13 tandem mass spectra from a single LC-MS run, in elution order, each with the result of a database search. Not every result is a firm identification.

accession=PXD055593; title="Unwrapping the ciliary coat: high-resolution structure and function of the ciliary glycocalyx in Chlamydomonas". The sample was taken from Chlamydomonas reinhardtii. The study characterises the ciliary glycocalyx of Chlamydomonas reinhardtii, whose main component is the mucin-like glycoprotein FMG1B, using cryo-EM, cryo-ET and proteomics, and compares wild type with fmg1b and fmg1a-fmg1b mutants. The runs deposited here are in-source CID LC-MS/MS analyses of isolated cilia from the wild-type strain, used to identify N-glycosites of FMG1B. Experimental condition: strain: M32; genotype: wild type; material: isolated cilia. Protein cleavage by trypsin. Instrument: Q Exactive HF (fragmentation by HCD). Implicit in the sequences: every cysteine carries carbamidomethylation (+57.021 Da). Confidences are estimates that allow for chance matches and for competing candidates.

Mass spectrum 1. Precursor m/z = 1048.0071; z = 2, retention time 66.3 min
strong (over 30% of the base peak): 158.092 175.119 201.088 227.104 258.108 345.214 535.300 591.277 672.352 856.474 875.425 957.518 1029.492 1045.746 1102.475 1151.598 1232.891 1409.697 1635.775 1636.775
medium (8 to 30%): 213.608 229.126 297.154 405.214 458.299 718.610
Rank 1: KSENPEEEGHTALHFAAAR isolated at M+1 [0.98]
Elemental formula: C89H136N28O31; Calculated monoisotopic mass: 2092.9926 Da; Explained intensity: 53%; Cleavages seen: 9 of 18; Protein's organism: Chlamydomonas reinhardtii; Order not fixed by the main ion series: K1-E3, P5-E6, G9-H10, A12-L13, F15-A18
Ion assignments: y1 at 175.119, y5 at 535.300, y6 at 672.352, y8 at 856.474, y9 at 957.518, y11 at 1151.598, y13 at 1409.697, y15 at 1635.775, y16^2 at 875.425, y1-NH3 at 158.092, y2-NH3 at 229.126, int(PE) at 227.104, y15 iso1 at 1636.775

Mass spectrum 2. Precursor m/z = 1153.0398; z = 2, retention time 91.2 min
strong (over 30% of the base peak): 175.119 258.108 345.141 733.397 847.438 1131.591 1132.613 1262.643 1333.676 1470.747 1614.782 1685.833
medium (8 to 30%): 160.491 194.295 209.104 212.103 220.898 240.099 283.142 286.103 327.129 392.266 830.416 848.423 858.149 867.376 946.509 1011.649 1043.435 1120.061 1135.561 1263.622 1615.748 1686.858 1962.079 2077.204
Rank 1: STSSEQAGSHAMGQVNPNAYLR [0.90]
Elemental formula: C94H149N31O35S; Calculated monoisotopic mass: 2304.0553 Da; Explained intensity: 68%; Cleavages seen: 10 of 21; Protein's organism: Chlamydomonas reinhardtii; Order not fixed by the main ion series: S1-Q6, G8-S9, G13-Q14, P17-L21
Ion assignments: y1 at 175.119, y6 at 733.397, y7 at 847.438, y8 at 946.509, y10 at 1131.591, y11 at 1262.643, y12 at 1333.676, y13 at 1470.747, y15 at 1614.782, y16 at 1685.833, b11 at 1043.435, y7-NH3 at 830.416, b3-H2O at 258.108, b4-H2O at 345.141, int(HA) at 209.104, int(NP) at 212.103, int(PNA) at 283.142

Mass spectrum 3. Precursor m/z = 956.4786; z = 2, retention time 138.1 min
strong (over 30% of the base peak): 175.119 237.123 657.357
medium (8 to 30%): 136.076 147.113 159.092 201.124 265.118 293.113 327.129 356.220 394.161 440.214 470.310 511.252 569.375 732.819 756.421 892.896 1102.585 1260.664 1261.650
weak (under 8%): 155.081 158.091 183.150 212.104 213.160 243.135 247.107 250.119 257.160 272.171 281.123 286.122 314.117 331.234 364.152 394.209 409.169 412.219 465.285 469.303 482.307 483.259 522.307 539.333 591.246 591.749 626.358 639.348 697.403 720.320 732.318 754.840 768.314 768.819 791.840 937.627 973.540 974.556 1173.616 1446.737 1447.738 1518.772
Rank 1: TYEAWSAEYLASGPPIR isolated at M+1 [0.99]
Elemental formula: C88H127N21O27; Calculated monoisotopic mass: 1909.9210 Da; Explained intensity: 37%; Cleavages seen: 12 of 16; Order not fixed by the main ion series: T1-Y2, Y9-L10, P14-I16
Ion assignments: y1 at 175.119, y4 at 482.307, y5 at 539.333, y6 at 626.358, y7 at 697.403, y9 at 973.540, y10 at 1102.585, y11 at 1173.616, y12 at 1260.664, y13 at 1446.737, b2 at 265.118, b3 at 394.161, y1-NH3 at 158.091, y4-NH3 at 465.285, y5-NH3 at 522.307, b2-H2O at 247.107, a2 at 237.123, int(YEA) at 364.152, immonium Y at 136.076, immonium W at 159.092, y13 iso1 at 1447.738

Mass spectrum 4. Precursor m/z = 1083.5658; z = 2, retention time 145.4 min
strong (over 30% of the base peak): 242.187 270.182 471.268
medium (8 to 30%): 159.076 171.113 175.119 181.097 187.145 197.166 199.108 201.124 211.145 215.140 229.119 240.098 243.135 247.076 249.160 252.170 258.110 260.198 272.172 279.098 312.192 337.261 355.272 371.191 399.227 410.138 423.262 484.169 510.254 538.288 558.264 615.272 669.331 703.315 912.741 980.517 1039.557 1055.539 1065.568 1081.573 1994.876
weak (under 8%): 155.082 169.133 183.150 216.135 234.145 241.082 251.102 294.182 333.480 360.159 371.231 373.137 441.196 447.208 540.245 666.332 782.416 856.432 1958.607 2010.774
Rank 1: LKLEQEDIDTPTIMDYIK isolated at M+1 [0.99]
Elemental formula: C96H157N21O33S; Calculated monoisotopic mass: 2164.0973 Da; Explained intensity: 30%; Cleavages seen: 9 of 17; Protein's organism: Chlamydomonas reinhardtii; Order not fixed by the main ion series: L1-K2, E4-D9, P11-T12, I17-K18
Ion assignments: y2 at 260.198, y3 at 423.262, y4 at 538.288, y5 at 669.331, y6 at 782.416, y8 at 980.517, y9 at 1081.573, b2 at 242.187, b3 at 355.272, b3-H2O at 337.261, int(PTI-H2O) at 294.182, int(PTI) at 312.192, int(IMD) at 360.159, int(LEQ) at 371.191, int(KLE) at 371.231, int(QED) at 373.137, int(MDY) at 410.138, int(PTIMD) at 558.264

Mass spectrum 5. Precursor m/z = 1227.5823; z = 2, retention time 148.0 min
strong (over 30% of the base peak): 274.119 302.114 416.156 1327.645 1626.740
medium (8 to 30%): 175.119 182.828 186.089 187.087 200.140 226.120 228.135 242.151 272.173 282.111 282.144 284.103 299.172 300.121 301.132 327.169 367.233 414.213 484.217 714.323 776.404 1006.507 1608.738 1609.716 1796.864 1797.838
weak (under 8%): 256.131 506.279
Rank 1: DWNIQGLPSDSFSTENGVMVTR isolated at M+1 [0.90]
Elemental formula: C105H161N29O37S; Calculated monoisotopic mass: 2452.1329 Da; Explained intensity: 85%; Cleavages seen: 10 of 21; Protein's organism: Chlamydomonas reinhardtii; Order not fixed by the main ion series: D1-W2, I4-Q5, P8-D10, S11-S13, T14-E15, N16-V18, M19-T21
Ion assignments: y1 at 175.119, y4 at 506.279, y7 at 776.404, y9 at 1006.507, y12 at 1327.645, y15 at 1626.740, y17 at 1796.864, b2 at 302.114, b3 at 416.156, b6 at 714.323, y15-H2O at 1608.738, y15-NH3 at 1609.716, b2-H2O at 284.103, a2 at 274.119, int(QG) at 186.089, int(NI-CO) at 200.140, int(NI) at 228.135, int(IQ) at 242.151, int(PSD-H2O) at 282.111, int(IQG) at 299.172, int(PSD) at 300.121, int(WN) at 301.132, int(WNI) at 414.213

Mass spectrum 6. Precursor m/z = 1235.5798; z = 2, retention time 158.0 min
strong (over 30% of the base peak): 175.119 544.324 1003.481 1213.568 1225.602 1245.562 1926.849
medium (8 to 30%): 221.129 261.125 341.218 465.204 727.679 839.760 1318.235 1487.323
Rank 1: TFTDVTTAVATDANYFADQQLR plus a sodium ion in place of a proton (+21.982 Da), site not determined [0.40]; or other [0.60]
Ion assignments: y1 at 175.119, y4 at 544.324, y10 at 1225.602, y18^2 at 1003.481, b4 at 465.204, b12 at 1245.562, b18 at 1926.849, a2 at 221.129

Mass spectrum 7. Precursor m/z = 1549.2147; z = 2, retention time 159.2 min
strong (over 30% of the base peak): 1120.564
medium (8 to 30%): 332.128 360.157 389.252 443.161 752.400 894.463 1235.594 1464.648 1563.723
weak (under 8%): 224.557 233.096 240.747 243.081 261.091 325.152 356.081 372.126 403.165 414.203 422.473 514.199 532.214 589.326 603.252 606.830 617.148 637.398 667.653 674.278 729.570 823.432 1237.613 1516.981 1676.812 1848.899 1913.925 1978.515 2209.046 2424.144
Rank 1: EMEAAAAAGSPFDATIVNDDPEAAYAELTR isolated at M+1 [0.99]
Elemental formula: C132H202N34O50S; Calculated monoisotopic mass: 3095.4030 Da; Explained intensity: 76%; Cleavages seen: 15 of 29; Protein's organism: Chlamydomonas reinhardtii; Order not fixed by the main ion series: E1-M2, E3-A5, A8-D13, A14-T15, N18-D19, P21-E22, A26-E27, L28-R30
Ion assignments: y3 at 389.252, y5 at 589.326, y6 at 752.400, y7 at 823.432, y8 at 894.463, y10 at 1120.564, y11 at 1235.594, y13 at 1464.648, y14 at 1563.723, y15 at 1676.812, y17 at 1848.899, b2 at 261.091, b5 at 532.214, b6 at 603.252, b7 at 674.278, b2-H2O at 243.081, b3-H2O at 372.126, b4-H2O at 443.161, b5-H2O at 514.199, a2 at 233.096, int(MEA) at 332.128, int(PFD) at 360.157, int(MEAA) at 403.165

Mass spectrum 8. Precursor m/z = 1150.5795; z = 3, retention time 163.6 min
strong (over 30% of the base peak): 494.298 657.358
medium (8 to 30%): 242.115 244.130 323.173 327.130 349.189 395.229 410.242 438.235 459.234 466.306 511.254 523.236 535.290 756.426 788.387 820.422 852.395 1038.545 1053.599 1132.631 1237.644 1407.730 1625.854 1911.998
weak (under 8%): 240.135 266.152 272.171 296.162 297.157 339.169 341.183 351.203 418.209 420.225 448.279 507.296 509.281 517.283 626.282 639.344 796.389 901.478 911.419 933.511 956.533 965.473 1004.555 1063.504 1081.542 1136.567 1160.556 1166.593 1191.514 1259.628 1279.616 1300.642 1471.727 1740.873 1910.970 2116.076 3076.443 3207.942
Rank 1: AATAPPPGSVPEGGGLDGLDAFGLAQHISLESM[Oxidation]NR isolated at M+1 [0.60]; or other [0.40]
Ion assignments: y4 at 523.236, y7 at 852.395, y8 at 965.473, y13 at 1471.727, y25^2 at 1300.642, b3 at 244.130, b6 at 509.281, y4-CH4SO at 459.234, y8-CH4SO at 901.478, y9-CH4SO at 1038.545, y11-CH4SO at 1237.644, y15-CH4SO at 1625.854, y16-CH4SO at 1740.873, b4-H2O at 297.157

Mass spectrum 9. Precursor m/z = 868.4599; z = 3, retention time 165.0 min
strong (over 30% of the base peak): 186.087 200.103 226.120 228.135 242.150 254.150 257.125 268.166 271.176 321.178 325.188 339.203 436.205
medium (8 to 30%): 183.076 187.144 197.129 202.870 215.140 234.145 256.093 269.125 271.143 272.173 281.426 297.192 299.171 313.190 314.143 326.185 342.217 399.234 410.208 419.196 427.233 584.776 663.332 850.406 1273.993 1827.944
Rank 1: LGGAAGIAQALGTDLKEGLSDAGVDSSK isolated at M+2 [0.90]
Elemental formula: C109H185N31O42; Calculated monoisotopic mass: 2600.3293 Da; Explained intensity: 46%; Cleavages seen: 7 of 27; Protein's organism: Chlamydomonas reinhardtii; Order not fixed by the main ion series: L1-G3, A5-G6, I7-D21, A22-V24, S27-K28
Ion assignments: y2 at 234.145, y3 at 321.178, y4 at 436.205, y7 at 663.332, b3 at 228.135, b4 at 299.171, b6 at 427.233, a4 at 271.176, a6 at 399.234, int(GGA) at 186.087, int(GAA) at 200.103, int(AGI) at 242.150, int(GGAA) at 257.125, int(AQA) at 271.143, int(IAQ) at 313.190

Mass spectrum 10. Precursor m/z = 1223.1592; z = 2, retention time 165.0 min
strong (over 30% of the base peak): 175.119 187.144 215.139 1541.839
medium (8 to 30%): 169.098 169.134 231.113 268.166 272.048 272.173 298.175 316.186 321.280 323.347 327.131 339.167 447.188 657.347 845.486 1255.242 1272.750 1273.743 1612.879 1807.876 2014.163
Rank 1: TLTLAADFAPGDTVNIASGQTLLR [0.90]
Elemental formula: C107H177N29O36; Calculated monoisotopic mass: 2444.2911 Da; Explained intensity: 63%; Cleavages seen: 7 of 23; Order not fixed by the main ion series: T1-L2, L4-F8, P10-D12, T13-I16, A17-L23
Ion assignments: y1 at 175.119, y8 at 845.486, y12 at 1272.750, y15 at 1541.839, y16 at 1612.879, b2 at 215.139, b3 at 316.186, b3-H2O at 298.175, a2 at 187.144, int(AP) at 169.098, y12 iso1 at 1273.743

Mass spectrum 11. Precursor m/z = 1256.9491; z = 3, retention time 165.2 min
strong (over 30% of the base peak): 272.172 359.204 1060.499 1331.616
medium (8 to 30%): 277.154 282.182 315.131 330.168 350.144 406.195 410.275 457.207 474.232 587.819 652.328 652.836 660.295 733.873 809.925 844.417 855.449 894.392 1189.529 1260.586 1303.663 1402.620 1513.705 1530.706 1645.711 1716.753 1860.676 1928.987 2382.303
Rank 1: KPALPHDSNTLEYLESLAAADQAAAESEALGEDSPR isolated at M+2 [0.98]
Elemental formula: C160H252N44O61; Calculated monoisotopic mass: 3765.7970 Da; Explained intensity: 89%; Cleavages seen: 18 of 35; Protein's organism: Chlamydomonas reinhardtii; Order not fixed by the main ion series: K1-L4, P5-L11, L14-A18, S27-E28, A29-L30, G31-E32, P35-R36
Ion assignments: y2 at 272.172, y3 at 359.204, y4 at 474.232, y6 at 660.295, y8 at 844.417, y10 at 1060.499, y11 at 1189.529, y12 at 1260.586, y13 at 1331.616, y14 at 1402.620, y15 at 1530.706, y16 at 1645.711, y17 at 1716.753, y18^2 at 894.392, b4 at 410.275, b11^2 at 587.819, b12 at 1303.663, b12^2 at 652.328, b13^2 at 733.873, y4-NH3 at 457.207, y15-NH3 at 1513.705, int(YL) at 277.154, int(PAL) at 282.182, int(ADQ) at 315.131, int(LES) at 330.168, int(PHD) at 350.144, int(LEY) at 406.195, b12^2 iso1 at 652.836

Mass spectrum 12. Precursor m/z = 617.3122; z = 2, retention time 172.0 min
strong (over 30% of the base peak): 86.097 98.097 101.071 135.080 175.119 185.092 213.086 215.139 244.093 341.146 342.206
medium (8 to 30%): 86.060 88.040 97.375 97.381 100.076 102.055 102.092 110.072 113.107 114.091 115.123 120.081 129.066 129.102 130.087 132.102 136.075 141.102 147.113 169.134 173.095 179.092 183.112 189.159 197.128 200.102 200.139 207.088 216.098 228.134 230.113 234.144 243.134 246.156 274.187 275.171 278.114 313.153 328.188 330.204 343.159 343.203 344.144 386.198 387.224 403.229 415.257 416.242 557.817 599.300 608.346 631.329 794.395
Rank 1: PDQVYNLEGAK [0.99]
Elemental formula: C54H84N14O19; Calculated monoisotopic mass: 1232.6037 Da; Explained intensity: 36%; Cleavages seen: 6 of 10; Order not fixed by the main ion series: P1-D2, N6-E8, G9-A10
Ion assignments: y1 at 147.113, y3 at 275.171, y6 at 631.329, y7 at 794.395, b2 at 213.086, b3 at 341.146, y1-H2O at 129.102, y1-NH3 at 130.087, y2-H2O at 200.139, y4-H2O at 386.198, a2 at 185.092, a3 at 313.153, int(DQV) at 343.159, immonium L/I at 86.097, immonium D at 88.040, immonium Q at 101.071, immonium E at 102.055, immonium Y at 136.075

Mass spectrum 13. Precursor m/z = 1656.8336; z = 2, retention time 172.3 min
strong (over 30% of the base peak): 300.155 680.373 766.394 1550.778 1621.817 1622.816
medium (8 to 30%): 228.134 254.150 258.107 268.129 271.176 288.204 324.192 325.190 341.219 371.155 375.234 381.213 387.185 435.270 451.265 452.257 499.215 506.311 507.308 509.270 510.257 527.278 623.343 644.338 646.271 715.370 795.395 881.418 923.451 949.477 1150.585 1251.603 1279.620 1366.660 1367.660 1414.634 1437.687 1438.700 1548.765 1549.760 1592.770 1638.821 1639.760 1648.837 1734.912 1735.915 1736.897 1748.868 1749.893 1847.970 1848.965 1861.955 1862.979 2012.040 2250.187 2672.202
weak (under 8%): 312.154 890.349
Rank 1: QVLGEISADEEEYLIALASEQVQDGTAYIR isolated at M+2 [0.99]
Elemental formula: C144H228N36O53; Calculated monoisotopic mass: 3309.6252 Da; Explained intensity: 57%; Cleavages seen: 17 of 29; Protein's organism: Chlamydomonas reinhardtii; Order not fixed by the main ion series: Q1-V2, G4-E5, I6-Y13, Q21-V22, T26-A27, I29-R30
Ion assignments: y2 at 288.204, y3 at 451.265, y5 at 623.343, y6 at 680.373, y7 at 795.395, y8 at 923.451, y10 at 1150.585, y11 at 1279.620, y12 at 1366.660, y13 at 1437.687, y14 at 1550.778, y15 at 1621.817, y16 at 1734.912, y17 at 1847.970, b2 at 228.134, b3 at 341.219, b5 at 527.278, y2-NH3 at 271.176, b3-NH3 at 324.192, b4-NH3 at 381.213, b5-H2O at 509.270, b5-NH3 at 510.257, int(LGE) at 300.155, int(GEIS) at 387.185, y12 iso1 at 1367.660, y13 iso1 at 1438.700, y15 iso1 at 1622.816, y16 iso1 at 1735.915, y17 iso1 at 1848.965